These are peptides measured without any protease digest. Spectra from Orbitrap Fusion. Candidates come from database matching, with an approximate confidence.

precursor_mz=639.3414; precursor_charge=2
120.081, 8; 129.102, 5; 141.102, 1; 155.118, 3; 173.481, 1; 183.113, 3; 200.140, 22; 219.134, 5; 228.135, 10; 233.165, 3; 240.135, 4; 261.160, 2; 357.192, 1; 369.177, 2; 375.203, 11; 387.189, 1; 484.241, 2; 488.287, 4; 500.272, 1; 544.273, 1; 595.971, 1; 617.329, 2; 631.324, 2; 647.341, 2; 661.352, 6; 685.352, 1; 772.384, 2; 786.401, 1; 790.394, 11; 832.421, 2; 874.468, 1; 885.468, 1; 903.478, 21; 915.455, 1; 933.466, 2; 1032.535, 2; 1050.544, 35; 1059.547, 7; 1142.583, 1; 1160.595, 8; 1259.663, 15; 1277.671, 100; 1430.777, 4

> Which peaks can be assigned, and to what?
219.134 [y2 +TV]; 661.352 [y6]; 790.394 [y7 +E]; 903.478 [y8 +L]; 1050.544 [y9 +F]; 228.135 [b2 +NL]; 375.203 [b3 +F]; 488.287 [b4 +L]; 617.329 [b5 +E]; 874.468 [b7 +KE]; 1059.547 [b9 +GQ]; 1160.595 [b10 +T]; 387.189 [y4-NH3]; 772.384 [y7-H2O]; 885.468 [y8-H2O]; 1032.535 [y9-H2O]; 357.192 [b3-H2O]; 1142.583 [b10-H2O]; 200.140 [a2]; 1277.671 [precursor]; 233.165 [internal LF-CO]; 261.160 [internal LF]; 500.272 [internal LEKE]; 120.081 [imm(F)]

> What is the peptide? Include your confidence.
NLFLEKEGQTV
Reliability: almost certain, 99%

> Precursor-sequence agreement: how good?
The error is +1.5 ppm relative to the theoretical m/z of 639.3404.

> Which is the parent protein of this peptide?
Paraneoplastic antigen Ma2 (PNMA2, Q9UL42), residues 107 to 117.

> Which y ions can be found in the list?
y2, y6, y7, y8 and y9.

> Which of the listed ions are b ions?
b2, b3, b4, b5, b7, b9 and b10.